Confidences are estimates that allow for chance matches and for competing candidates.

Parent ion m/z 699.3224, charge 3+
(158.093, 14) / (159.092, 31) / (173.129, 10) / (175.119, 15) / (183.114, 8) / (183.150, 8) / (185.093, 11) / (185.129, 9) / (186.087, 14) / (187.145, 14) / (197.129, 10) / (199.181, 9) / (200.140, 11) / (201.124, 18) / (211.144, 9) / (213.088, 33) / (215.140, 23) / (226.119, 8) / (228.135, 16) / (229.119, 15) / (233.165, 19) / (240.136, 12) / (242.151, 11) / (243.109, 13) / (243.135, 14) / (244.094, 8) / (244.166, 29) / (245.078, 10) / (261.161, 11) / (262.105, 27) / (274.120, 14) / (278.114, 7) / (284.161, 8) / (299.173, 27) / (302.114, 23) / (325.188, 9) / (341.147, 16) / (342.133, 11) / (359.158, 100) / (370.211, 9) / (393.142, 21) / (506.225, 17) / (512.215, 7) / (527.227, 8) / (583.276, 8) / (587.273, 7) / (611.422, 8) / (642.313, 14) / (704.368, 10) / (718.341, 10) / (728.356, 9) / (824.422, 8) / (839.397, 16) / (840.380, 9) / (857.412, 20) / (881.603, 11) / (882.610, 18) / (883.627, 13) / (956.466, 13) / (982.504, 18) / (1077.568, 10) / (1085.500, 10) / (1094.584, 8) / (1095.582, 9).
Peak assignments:
m/z 158.093: a2
m/z 186.087: b2
m/z 244.094: y2-18
m/z 245.078: y2-17
m/z 262.105: y2
m/z 299.173: b3
m/z 341.147: y3-18
m/z 342.133: y3-17
m/z 359.158: y3
m/z 370.211: b4
m/z 393.142: internal YND
m/z 506.225: y4
m/z 728.356: b7
m/z 839.397: b8-18
m/z 840.380: b8-17
m/z 857.412: b8
m/z 956.466: b9
m/z 1085.500: b10
Best candidate: NALAQETEVELYNDFPDQ
Estimated confidence: 0.99
Alternatives: none
Modifications: none; Monoisotopic mass: 2094.9382 Da; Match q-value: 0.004; Observed mass: 2094.945 Da; Cleavage: one end was not made by the enzyme

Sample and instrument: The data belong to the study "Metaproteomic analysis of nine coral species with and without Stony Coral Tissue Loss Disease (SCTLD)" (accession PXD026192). Recorded for this sample: organism: Pseudodiploria strigosa; material: coral nubbin (tissue with skeleton). Digestion: trypsin. These spectra were measured on Orbitrap Fusion Lumos.